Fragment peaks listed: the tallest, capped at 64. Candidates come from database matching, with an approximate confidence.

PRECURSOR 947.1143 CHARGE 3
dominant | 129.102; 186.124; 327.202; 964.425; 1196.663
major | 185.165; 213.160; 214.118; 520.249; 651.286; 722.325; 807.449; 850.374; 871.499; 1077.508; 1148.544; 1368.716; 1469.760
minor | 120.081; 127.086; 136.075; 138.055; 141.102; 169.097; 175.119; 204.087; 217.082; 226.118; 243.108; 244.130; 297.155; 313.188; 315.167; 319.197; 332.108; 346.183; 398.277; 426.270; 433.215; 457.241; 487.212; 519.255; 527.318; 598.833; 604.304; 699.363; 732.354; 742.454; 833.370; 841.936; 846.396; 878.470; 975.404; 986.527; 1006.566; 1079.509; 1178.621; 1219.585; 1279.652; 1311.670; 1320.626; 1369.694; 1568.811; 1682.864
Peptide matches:
  NVKDFGAKGDGVTDDTAAINQAMSSGNR	0.99
Elemental formula: C115H187N37O45S
Monoisotopic mass: 2838.3202 Da
Precursor mass error: +0.3 ppm
Share of listed intensity explained: 39%
Bonds covered: 15 of 27
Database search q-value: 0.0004
Measured neutral mass: 2838.321 Da
Residues whose order the peaks leave open: N1-V2, K3-D4, G6-D15, G26-N27
Assigned peaks: 175.12 (y1), 346.18 (y3), 433.22 (y4), 520.25 (y5), 651.29 (y6), 722.33 (y7), 850.37 (y8), 964.43 (y9), 1077.51 (y10), 1148.54 (y11), 1219.59 (y12), 1320.63 (y13), 214.12 (b2), 457.24 (b4), 604.30 (b5), 846.40 (b17^2), 186.12 (a2), 226.12 (internal TAA-H2O), 244.13 (internal TAA), 332.11 (internal TDD), 120.08 (imm. F)

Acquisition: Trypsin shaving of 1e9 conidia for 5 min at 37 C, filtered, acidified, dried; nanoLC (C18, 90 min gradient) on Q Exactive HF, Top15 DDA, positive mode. Sample details: material: conidial surface peptides (trypsin shaving); medium: potato dextrose agar. The digest was prepared with trypsin. Instrument for these spectra: Q Exactive HF.